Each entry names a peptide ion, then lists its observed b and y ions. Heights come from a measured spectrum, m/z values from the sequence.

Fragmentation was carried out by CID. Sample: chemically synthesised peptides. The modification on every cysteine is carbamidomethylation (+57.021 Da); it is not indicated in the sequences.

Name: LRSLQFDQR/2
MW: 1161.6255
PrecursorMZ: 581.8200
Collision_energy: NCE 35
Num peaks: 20
175.12 1 y1
270.19 2 b2
283.14 1 y4++
303.18 64 y2
357.22 1 b3
373.22 1 b6++
403.71 1 y6++
418.20 1 y3
430.73 1 b7++
447.23 1 y7++
470.31 1 b4
525.28 1 y8++
565.27 3 y4
598.37 2 b5
693.33 1 y5
745.44 2 b6
806.42 2 y6
860.46 100 b7
893.45 6 y7
988.52 3 b8

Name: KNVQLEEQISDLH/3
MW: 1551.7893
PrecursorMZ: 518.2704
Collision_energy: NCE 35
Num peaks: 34
156.08 5 y1
235.64 1 b4++
236.11 1 y4++
243.15 7 b2
269.16 10 y2
292.18 16 b5++
292.66 16 y5++
342.21 6 b3
356.68 19 y6++
356.70 19 b6++
384.19 12 y3
421.21 31 y7++
421.22 31 b7++
470.27 16 b4
471.22 100 y4
485.73 86 y8++
541.80 52 b9++
542.27 46 y9++
583.36 71 b5
584.30 87 y5
585.31 44 b10++
606.30 7 y10++
642.83 11 b11++
655.83 6 y11++
699.37 6 b12++
712.36 48 y6
712.40 48 b6
841.41 17 y7
841.44 17 b7
969.50 10 b8
970.45 6 y8
1082.58 1 b9
1083.53 1 y9
1284.64 1 b11

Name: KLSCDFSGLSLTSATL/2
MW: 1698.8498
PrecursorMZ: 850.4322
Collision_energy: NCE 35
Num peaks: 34
242.19 1 b2
304.19 1 y3
329.22 1 b3
391.22 4 y4
448.20 1 b8++
489.25 3 b4
492.27 13 y5
504.74 1 b9++
548.26 1 b10++
604.28 8 b5
605.35 13 y6
655.33 7 b12++
692.38 27 y7
698.84 3 b13++
734.36 29 b14++
751.34 20 b6
784.88 100 b15++
805.47 4 y8
838.38 12 b7
862.49 6 y9
895.40 6 b8
949.52 12 y10
1008.48 83 b9
1095.51 24 b10
1096.59 14 y11
1208.60 44 b11
1211.62 2 y12
1309.65 38 b12
1371.65 2 y13
1396.68 13 b13
1458.68 3 y14
1467.71 26 b14
1568.76 1 b15
1571.76 1 y15

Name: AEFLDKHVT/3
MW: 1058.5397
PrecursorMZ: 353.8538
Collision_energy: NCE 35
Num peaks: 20
110.07 1 immonium H
120.07 2 y1
201.09 19 b2
219.13 2 y2
242.65 4 y4++
300.16 1 y5++
348.16 14 b3
352.68 1 b6++
356.70 1 y6++
421.21 6 b7++
430.24 100 y7++
461.24 1 b4
470.75 4 b8++
484.29 1 y4
494.76 27 y8++
576.27 1 b5
599.31 2 y5
704.36 1 b6
712.40 1 y6
841.42 1 b7

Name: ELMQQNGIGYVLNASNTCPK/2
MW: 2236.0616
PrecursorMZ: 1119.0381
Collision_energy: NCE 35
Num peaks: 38
374.17 1 b3
404.20 4 y3
502.23 2 b4
505.24 4 y4
619.29 9 y5
630.29 3 b5
706.32 22 y6
744.33 5 b6
747.37 1 y14++
777.36 21 y7
801.36 3 b7
804.40 1 y15++
868.43 8 y16++
891.40 46 y8
914.44 15 b8
932.45 14 y17++
971.46 4 b9
997.97 15 y18++
1004.48 61 y9
1054.52 2 y19++
1103.55 40 y10
1134.52 4 b10
1233.59 13 b11
1266.61 17 y11
1323.64 100 y12
1346.68 10 b12
1436.72 8 y13
1460.72 6 b13
1493.74 18 y14
1531.76 7 b14
1607.78 14 y15
1618.79 2 b15
1732.83 1 b16
1735.84 5 y16
1833.88 2 b17
1863.90 1 y17
1993.91 3 b18
1994.94 3 y18

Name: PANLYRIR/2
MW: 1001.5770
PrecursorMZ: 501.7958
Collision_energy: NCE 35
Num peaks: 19
169.10 24 b2
175.12 77 y1
283.14 86 b3
288.20 42 y2
304.19 7 y4++
358.20 11 b6++
360.73 11 y5++
396.22 24 b4
414.74 16 b7++
417.75 56 y6++
444.30 33 y3
453.27 42 y7++
559.29 9 b5
607.37 40 y4
715.39 76 b6
720.45 16 y5
828.47 100 b7
834.49 20 y6
905.53 13 y7

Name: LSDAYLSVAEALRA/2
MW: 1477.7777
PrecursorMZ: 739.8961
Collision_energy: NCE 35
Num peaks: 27
246.16 15 y2
316.15 4 b3
359.24 12 y3
365.22 1 y7++
387.19 4 b4
430.28 20 y4
465.27 1 y9++
550.25 18 b5
559.32 36 y5
582.32 1 y11++
630.36 65 y6
663.33 27 b6
683.35 2 y13++
695.37 100 b13++
729.43 18 y7
750.37 3 b7
816.46 69 y8
849.44 16 b8
920.47 11 b9
929.54 43 y9
1049.52 11 b10
1092.60 18 y10
1120.55 10 b11
1163.64 4 y11
1233.64 22 b12
1278.67 3 y12
1365.70 1 y13